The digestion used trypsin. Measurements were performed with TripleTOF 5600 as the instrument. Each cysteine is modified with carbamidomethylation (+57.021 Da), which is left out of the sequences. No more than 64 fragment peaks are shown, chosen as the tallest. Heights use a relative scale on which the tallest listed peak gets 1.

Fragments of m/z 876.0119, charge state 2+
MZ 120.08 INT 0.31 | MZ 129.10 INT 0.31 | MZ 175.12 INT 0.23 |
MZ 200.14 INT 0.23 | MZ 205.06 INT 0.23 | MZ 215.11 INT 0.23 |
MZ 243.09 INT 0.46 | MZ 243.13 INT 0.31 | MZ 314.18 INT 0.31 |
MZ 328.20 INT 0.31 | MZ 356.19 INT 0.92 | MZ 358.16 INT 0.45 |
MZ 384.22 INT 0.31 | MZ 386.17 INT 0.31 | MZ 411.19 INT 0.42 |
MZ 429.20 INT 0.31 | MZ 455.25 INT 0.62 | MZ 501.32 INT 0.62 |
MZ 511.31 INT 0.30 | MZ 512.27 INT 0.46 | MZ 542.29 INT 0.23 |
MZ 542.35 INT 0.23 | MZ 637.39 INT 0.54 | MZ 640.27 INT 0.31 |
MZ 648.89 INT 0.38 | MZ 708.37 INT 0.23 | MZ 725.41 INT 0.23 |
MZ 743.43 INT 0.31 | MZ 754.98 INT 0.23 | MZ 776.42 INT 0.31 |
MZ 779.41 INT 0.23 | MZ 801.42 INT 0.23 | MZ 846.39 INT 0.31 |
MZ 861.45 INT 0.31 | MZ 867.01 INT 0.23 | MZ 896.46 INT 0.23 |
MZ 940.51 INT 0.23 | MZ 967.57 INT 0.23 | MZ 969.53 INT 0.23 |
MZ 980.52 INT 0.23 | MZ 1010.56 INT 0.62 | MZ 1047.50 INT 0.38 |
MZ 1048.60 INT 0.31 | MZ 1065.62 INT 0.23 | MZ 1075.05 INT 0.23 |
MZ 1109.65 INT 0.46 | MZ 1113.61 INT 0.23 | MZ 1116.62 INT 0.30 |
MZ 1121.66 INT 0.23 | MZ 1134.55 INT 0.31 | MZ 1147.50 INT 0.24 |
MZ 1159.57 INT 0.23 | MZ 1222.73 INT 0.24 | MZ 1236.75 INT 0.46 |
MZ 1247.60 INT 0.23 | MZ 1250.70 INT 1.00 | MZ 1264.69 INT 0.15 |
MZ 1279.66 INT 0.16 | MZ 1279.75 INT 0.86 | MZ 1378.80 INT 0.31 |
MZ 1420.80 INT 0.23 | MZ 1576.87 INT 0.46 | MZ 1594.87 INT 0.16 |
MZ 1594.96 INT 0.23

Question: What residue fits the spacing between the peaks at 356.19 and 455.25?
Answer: Gap 99.06: valine (V), residue mass 99.07.

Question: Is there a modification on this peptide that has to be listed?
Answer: Yes, list acetylation on the N-terminus.

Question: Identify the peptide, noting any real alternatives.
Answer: (ac)-AELVGLVQRLEVAVGR
Confidence: 99%

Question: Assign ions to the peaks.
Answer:
- 175.12: y1
- 501.32: y5
- 743.43: y7
- 648.89: y12++
- 754.98: y14++
- 243.09: b2
- 356.19: b3
- 455.25: b4
- 512.27: b5
- 1121.66: b10
- 1250.70: b11
- 1420.80: b13
- 314.18: y3-NH3
- 1010.56: y9-NH3
- 1109.65: y10-NH3
- 1222.73: y11-NH3
- 1279.75: y12-NH3
- 1378.80: y13-NH3
- 867.01: parent-H2O++

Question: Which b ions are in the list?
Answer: b2, b3, b4, b5, b10, b11 and b13.

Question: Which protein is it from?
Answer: Adenylyl cyclase-associated protein (LOC109067533, A0A8C2H2B8), residues 2 to 17 (other genes whose proteins hold it: 1).

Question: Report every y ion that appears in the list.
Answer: y1, y5, y7, y12 and y14.

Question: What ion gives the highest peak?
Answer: m/z 1250.70 represents b11, namely the first 11 residues (AELVGLVQRLE), charge 1+.